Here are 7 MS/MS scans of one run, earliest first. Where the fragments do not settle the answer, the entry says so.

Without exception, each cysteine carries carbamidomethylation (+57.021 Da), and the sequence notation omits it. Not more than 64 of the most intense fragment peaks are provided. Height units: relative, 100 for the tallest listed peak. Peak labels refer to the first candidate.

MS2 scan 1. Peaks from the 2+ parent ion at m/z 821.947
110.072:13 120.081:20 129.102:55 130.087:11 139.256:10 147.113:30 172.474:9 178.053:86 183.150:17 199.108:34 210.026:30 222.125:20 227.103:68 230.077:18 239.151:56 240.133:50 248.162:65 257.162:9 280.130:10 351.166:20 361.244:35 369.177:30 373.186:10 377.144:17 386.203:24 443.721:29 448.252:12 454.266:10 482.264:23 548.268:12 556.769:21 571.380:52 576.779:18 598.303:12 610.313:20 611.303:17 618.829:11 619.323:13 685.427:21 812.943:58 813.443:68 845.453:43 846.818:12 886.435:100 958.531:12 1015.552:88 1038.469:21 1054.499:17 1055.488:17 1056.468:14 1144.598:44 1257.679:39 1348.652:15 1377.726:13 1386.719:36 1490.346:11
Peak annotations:
1015.552 y9
813.443 p-NH3(2+)
248.162 y2
812.943 p-H2O(2+)
239.151 b2-H2O
129.102 y1-H2O
571.380 y5
240.133 b2-NH3
1144.598 y10
845.453 y7
1257.679 y11
1386.719 y12
361.244 y3
147.113 y1
369.177 b3-NH3
386.203 b3
482.264 b4-NH3
685.427 y6
610.313 b5-H2O
576.779 b10-NH3(2+)
611.303 b5-NH3
1054.499 b9-H2O
1055.488 b9-NH3
1377.726 b12-H2O
958.531 y8
130.087 y1-NH3
257.162 b2
Matches:
  QKELEGICNPIITK (firm)
Theoretical neutral mass: 1641.8760 Da | Order not shown by the fragments: Q1-K2, P10-I11

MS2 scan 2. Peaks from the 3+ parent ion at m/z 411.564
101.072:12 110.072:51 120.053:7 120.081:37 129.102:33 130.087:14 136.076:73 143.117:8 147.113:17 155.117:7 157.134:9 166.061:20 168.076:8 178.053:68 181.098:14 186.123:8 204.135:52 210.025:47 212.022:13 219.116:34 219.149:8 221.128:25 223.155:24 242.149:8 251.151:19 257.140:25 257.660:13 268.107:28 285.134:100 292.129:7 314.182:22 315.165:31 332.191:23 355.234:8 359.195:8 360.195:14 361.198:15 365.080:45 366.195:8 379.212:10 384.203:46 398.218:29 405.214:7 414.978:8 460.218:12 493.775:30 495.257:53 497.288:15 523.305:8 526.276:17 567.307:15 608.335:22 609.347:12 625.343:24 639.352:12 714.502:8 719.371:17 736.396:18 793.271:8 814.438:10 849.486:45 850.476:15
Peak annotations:
285.134 FH internal
136.076 Imm-Y
495.257 y4
204.135 y2
110.072 Imm-H
384.203 b3
849.486 y7
120.081 Imm-F
129.102 y1-H2O
315.165 y3-NH3
493.775 y8(2+)
398.218 FHI internal
257.140 FH-CO internal
223.155 HI-CO internal
625.343 b5
332.191 y3
608.335 y5
314.182 y3-H2O
251.151 HI internal
736.396 y6
719.371 y6-NH3
147.113 y1
526.276 FHIQ internal
497.288 b4
567.307 y9(2+)
130.087 y1-NH3
360.195 y6-NH3(2+)
101.072 Imm-Q
219.149 a2
186.123 y2-H2O
242.149 IQ internal
355.234 IQI internal
366.195 b3-H2O
292.129 YQ internal
405.214 QIY internal
Matches:
  VFHIQIYQGK (firm)
Theoretical neutral mass: 1231.6713 Da | Order not shown by the fragments: none

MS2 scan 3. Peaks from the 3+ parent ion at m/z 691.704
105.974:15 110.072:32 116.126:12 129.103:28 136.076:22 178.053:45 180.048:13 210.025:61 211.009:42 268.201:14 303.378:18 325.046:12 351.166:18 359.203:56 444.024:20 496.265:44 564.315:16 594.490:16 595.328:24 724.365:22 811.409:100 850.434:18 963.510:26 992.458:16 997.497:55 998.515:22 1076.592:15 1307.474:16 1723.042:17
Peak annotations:
811.409 y7
359.203 y3
997.497 y9
496.265 y4
110.072 Imm-H
963.510 b9
595.328 y5
724.365 y6
136.076 Imm-Y
850.434 b8
1076.592 b10
Matches:
  GTGYIKTELISVSEVHPSR (good)
Theoretical neutral mass: 2072.0902 Da | Order not shown by the fragments: G1-E8, S11-V12, P17-R19

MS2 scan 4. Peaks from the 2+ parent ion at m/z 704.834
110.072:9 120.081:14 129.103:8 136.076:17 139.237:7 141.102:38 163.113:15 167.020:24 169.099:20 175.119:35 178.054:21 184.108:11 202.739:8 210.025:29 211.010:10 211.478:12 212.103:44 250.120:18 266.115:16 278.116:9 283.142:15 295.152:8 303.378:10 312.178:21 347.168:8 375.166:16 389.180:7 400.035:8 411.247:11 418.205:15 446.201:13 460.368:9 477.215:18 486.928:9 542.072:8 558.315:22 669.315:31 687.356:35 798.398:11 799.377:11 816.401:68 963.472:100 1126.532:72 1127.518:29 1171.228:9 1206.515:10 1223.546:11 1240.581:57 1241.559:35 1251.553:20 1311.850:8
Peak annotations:
963.472 y7
1126.532 y8
816.401 y6
1240.581 y9
212.103 PN internal
141.102 a2
175.119 y1
687.356 y5
669.315 y10(2+)
558.315 y4
312.178 y2
169.099 b2
250.120 NY-CO internal
136.076 Imm-Y
266.115 b3-NH3
375.166 PNY internal
283.142 b3
120.081 Imm-F
446.201 b4
411.247 y3
184.108 PN-CO internal
1223.546 y9-NH3
799.377 y6-NH3
798.398 y6-H2O
278.116 NY internal
110.072 Imm-H
295.152 y2-NH3
Matches:
  APNYFEEFVHR (firm)
Theoretical neutral mass: 1407.6571 Da | Order not shown by the fragments: none

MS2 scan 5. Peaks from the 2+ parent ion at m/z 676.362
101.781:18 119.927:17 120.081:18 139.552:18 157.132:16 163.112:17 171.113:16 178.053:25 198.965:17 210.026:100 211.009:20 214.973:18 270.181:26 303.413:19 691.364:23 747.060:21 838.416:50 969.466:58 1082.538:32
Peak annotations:
969.466 y8
838.416 y7
1082.538 y9
270.181 b3
691.364 y6
120.081 Imm-F
171.113 b2
Matches:
  IGVIMFQSFGPR (good)
Theoretical neutral mass: 1350.7118 Da | Order not shown by the fragments: I1-G2, Q7-R12

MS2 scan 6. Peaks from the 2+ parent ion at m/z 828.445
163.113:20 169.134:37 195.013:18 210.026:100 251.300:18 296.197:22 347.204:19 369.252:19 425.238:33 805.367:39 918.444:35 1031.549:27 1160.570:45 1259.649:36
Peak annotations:
1160.570 y10
805.367 y7
1259.649 y11
918.444 y8
425.238 PVVE internal
1031.549 y9
296.197 PVV internal
347.204 y3
Matches:
  LSPVVEILDVDEATR (good)
Theoretical neutral mass: 1654.8778 Da | Order not shown by the fragments: L1-V4, D9-E12, A13-R15

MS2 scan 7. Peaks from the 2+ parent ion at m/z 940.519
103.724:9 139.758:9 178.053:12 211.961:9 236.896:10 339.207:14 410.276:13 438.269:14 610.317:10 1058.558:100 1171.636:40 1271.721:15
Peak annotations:
1058.558 y10
1171.636 y11
438.269 PLGAV internal
610.317 b7
Matches:
  EAAPLGAVLPPYLAAEAAR (tentative)

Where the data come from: Proteins were digested with trypsin. Tandem mass spectra were obtained on Q Exactive by means of HCD fragmentation.